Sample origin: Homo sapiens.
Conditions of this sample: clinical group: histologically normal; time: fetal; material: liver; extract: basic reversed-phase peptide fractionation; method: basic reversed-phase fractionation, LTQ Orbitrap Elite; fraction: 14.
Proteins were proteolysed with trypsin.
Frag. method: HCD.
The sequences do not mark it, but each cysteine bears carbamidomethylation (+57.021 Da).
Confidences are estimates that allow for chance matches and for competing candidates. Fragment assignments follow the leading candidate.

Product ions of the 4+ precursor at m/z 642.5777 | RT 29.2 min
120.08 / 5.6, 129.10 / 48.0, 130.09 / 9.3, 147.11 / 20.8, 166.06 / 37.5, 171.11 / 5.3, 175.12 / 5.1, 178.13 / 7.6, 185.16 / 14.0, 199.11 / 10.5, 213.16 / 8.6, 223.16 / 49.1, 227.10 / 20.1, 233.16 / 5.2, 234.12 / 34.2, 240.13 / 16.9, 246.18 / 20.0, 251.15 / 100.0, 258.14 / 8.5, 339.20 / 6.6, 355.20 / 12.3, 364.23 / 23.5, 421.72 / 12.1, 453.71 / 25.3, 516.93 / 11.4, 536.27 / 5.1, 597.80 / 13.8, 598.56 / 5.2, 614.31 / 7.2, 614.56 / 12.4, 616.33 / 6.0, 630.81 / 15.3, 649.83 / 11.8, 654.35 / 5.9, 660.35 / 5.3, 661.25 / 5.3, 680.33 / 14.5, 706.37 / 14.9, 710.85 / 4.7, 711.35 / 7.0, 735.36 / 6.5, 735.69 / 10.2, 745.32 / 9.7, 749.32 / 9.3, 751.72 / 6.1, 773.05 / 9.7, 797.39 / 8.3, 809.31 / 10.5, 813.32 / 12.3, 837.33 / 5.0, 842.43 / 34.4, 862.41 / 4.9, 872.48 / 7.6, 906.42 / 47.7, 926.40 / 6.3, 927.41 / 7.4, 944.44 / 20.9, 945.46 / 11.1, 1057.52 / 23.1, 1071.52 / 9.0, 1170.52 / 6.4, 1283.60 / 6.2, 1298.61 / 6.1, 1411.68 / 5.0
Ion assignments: y1 +K = 147.11 | y2 +V = 246.18 | y6 = 680.33 | y8 +PE = 906.42 | y8 2+ = 453.71 | y11 2+ +PEK = 630.81 | y19 3+ = 735.36 | y20 3+ +I = 773.05 | y21 4+ +H = 614.31 | b2 +IH = 251.15 | b3 +I = 364.23 | b11 2+ = 654.35 | y1-H2O = 129.10 | y1-NH3 = 130.09 | y6-CH4SO = 616.33 | y8-CH4SO = 842.43 | y8-CH4SO 2+ = 421.72 | a2 = 223.16 | PEK internal = 355.20 | PEASM(ox)E internal = 661.25 | imm F = 120.08 | y21 4+ 13C = 614.56 | y19 3+ 13C = 735.69
Candidates, best first:
- IHIFNERPGKDPEKPEASM(ox)EVK - 0.90
Chemical formula: C112H179N31O36S | Calculated mass: 2566.2850 Da | Share of listed intensity explained: 54% | Bond coverage: 8 of 21 | Organism: Homo sapiens | Observed mass: 2566.282 Da | Order not shown by the fragments: F4-D11, P12-K14, P15-E16, A17-E20